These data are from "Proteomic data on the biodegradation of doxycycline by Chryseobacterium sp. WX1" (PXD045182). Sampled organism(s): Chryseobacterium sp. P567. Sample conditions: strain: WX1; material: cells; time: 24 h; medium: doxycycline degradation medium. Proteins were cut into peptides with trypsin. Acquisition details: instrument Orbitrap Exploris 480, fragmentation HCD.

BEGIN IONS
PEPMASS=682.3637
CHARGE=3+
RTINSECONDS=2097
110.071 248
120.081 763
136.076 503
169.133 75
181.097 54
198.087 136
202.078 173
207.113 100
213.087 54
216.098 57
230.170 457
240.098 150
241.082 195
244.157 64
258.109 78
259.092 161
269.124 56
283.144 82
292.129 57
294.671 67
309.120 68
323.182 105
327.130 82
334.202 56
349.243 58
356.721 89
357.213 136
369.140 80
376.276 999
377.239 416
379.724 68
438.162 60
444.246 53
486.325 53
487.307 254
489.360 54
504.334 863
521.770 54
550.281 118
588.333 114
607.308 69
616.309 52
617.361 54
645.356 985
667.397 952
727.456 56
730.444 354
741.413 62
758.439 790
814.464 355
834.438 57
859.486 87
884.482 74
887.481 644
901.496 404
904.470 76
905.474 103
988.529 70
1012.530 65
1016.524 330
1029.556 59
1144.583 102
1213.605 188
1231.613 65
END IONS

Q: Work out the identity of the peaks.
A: 120.081 is immonium F; 136.076 is immonium Y; 198.087 is internal QS-H2O; 216.098 is internal QS; 230.170 is intact tag; 240.098 is internal EQ-H2O; 241.082 is internal EE-H2O; 244.157 is y2-NH3++; 258.109 is internal EQ; 259.092 is internal EE; 269.124 is internal PNG; 292.129 is internal YQ; 334.202 is y3++; 349.243 is a1; 376.276 is y1; 377.239 is b1; 486.325 is y2-H2O; 487.307 is y2-NH3; 504.334 is y2; 588.333 is b3; 617.361 is a4; 645.356 is b4; 667.397 is y3; 730.444 is a5; 741.413 is b5-NH3; 758.439 is b5; 814.464 is y4; 859.486 is a6; 887.481 is b6; 901.496 is y5; 988.529 is a7; 1012.530 is y6-NH3; 1016.524 is b7; 1029.556 is y6; 1144.583 is b8; 1213.605 is b9-H2O; 1231.613 is b9

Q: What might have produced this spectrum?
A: [TMT6plex]-FPNGIEEQSFYQK[TMT6plex]
Reliability: very high
Also possible: nothing close